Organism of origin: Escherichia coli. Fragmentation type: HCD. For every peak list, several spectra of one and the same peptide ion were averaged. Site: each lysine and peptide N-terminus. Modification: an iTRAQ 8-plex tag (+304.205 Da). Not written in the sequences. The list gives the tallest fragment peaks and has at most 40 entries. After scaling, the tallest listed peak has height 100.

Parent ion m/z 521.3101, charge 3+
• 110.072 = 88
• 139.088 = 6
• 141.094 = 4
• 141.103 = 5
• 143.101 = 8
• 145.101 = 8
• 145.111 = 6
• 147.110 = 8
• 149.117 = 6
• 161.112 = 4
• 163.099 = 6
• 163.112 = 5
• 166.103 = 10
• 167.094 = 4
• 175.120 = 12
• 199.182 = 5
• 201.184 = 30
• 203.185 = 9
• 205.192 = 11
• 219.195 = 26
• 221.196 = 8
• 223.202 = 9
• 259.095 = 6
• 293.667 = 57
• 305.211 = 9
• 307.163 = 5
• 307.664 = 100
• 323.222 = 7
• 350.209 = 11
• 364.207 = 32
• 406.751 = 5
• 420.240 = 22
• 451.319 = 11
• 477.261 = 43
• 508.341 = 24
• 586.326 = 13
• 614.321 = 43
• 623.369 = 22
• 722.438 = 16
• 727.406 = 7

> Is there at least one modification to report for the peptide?
Yes. Present: deamidation on N7.

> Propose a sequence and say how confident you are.
DGHLIVN[Deamidated]GK (prob. 0.99)

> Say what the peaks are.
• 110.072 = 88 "imm. H"
• 139.088 = 6 "none"
• 141.094 = 4 "none"
• 141.103 = 5 "none"
• 143.101 = 8 "none"
• 145.101 = 8 "none"
• 145.111 = 6 "none"
• 147.110 = 8 "none"
• 149.117 = 6 "none"
• 161.112 = 4 "none"
• 163.099 = 6 "none"
• 163.112 = 5 "none"
• 166.103 = 10 "none"
• 167.094 = 4 "none"
• 175.120 = 12 "none"
• 199.182 = 5 "none"
• 201.184 = 30 "none"
• 203.185 = 9 "none"
• 205.192 = 11 "none"
• 219.195 = 26 "none"
• 221.196 = 8 "none"
• 223.202 = 9 "none"
• 259.095 = 6 "none"
• 293.667 = 57 "none"
• 305.211 = 9 "whole tag"
• 307.163 = 5 "none"
• 307.664 = 100 "b3++"
• 323.222 = 7 "none"
• 350.209 = 11 "none"
• 364.207 = 32 "b4++"
• 406.751 = 5 "none"
• 420.240 = 22 "b1+"
• 451.319 = 11 "y1+"
• 477.261 = 43 "b2+"
• 508.341 = 24 "y2+"
• 586.326 = 13 "a3+"
• 614.321 = 43 "b3+"
• 623.369 = 22 "y3+"
• 722.438 = 16 "y4+"
• 727.406 = 7 "b4+"